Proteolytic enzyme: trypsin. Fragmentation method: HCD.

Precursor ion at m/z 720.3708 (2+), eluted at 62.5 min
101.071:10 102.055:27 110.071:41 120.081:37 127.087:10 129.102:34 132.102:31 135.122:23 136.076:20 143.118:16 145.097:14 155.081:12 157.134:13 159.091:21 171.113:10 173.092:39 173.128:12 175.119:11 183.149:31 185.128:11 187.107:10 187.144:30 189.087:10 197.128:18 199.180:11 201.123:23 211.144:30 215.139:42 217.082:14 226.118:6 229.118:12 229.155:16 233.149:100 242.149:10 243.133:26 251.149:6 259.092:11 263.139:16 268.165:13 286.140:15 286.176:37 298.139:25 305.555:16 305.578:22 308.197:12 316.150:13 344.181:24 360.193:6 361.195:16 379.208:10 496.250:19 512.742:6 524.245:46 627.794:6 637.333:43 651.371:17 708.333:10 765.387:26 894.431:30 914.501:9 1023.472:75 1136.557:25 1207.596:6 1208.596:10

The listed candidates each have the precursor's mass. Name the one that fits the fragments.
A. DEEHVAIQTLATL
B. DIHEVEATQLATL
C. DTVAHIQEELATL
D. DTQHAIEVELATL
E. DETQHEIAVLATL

Candidate C.

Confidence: near certain
Ion assignments:
  233.149 y2+
  1023.472 b9+
  524.245 b5+
  637.333 b6+
  215.139 y2-H2O+
  110.071 H immonium
  173.092 int(AT)
  286.176 y3-H2O+
  132.102 y1+
  894.431 b8+
  102.055 E immonium
  243.133 int(EL)
  765.387 b7+
  298.139 b3-H2O+
  1136.557 b10+
  201.123 int(TV)
  496.250 a5+
  143.118 int(VA-CO)
  145.097 int(AT-CO)
  217.082 b2+
  157.134 int(LA-CO)
  316.150 b3+
  155.081 int(AT-H2O)
  173.128 int(TV-CO)
  185.128 int(LA)
  259.092 int(EE)
  242.149 int(IQ)
  101.071 Q immonium
  189.087 a2+
  379.208 int(HIQ)
  171.113 int(VA)
  1207.596 b11+
  251.149 int(HI)